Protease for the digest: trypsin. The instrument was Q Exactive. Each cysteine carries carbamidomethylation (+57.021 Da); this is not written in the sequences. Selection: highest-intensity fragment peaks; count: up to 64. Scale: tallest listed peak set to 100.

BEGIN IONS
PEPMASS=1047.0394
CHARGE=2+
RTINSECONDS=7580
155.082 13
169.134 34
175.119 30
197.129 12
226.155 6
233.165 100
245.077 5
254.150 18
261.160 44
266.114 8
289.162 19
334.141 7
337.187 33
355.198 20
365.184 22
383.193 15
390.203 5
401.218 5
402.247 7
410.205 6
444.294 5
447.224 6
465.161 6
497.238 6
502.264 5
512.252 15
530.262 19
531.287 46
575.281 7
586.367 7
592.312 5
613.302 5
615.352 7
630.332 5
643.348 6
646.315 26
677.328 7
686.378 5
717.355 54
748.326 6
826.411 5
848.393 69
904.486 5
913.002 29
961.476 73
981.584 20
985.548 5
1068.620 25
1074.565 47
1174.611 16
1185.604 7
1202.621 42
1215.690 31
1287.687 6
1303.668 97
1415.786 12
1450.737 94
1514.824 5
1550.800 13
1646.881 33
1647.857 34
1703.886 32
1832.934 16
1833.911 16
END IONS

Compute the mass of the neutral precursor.
It is 2092.064 Da, since (m/z − 1.00728) × 2 gives that value.

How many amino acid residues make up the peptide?
The peptide has 18 residues.

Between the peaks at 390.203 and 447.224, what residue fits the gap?
A difference of 57.021 is observed; it matches glycine (G), residue mass 57.021.

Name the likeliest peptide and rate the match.
FIEGPVFTQLLMADEINR (near certain)

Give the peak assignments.
155.082 -> int. GP; 169.134 -> int. PV-CO; 175.119 -> y1; 197.129 -> int. PV; 233.165 -> a2; 245.077 -> int. DE; 254.150 -> int. GPV; 261.160 -> b2; 289.162 -> y2; 383.193 -> int. EGPV; 390.203 -> b3; 401.218 -> int. GPVF; 402.247 -> y3; 447.224 -> b4; 531.287 -> y4; 615.352 -> a6; 643.348 -> b6; 646.315 -> y5; 717.355 -> y6; 848.393 -> y7; 961.476 -> y8; 1074.565 -> y9; 1185.604 -> y10-NH3; 1202.621 -> y10; 1303.668 -> y11; 1450.737 -> y12; 1703.886 -> y15; 1832.934 -> y16

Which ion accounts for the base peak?
Ion: a2. m/z: 233.165. Corresponds to the first 2 residues (FI), charge 1+, minus CO.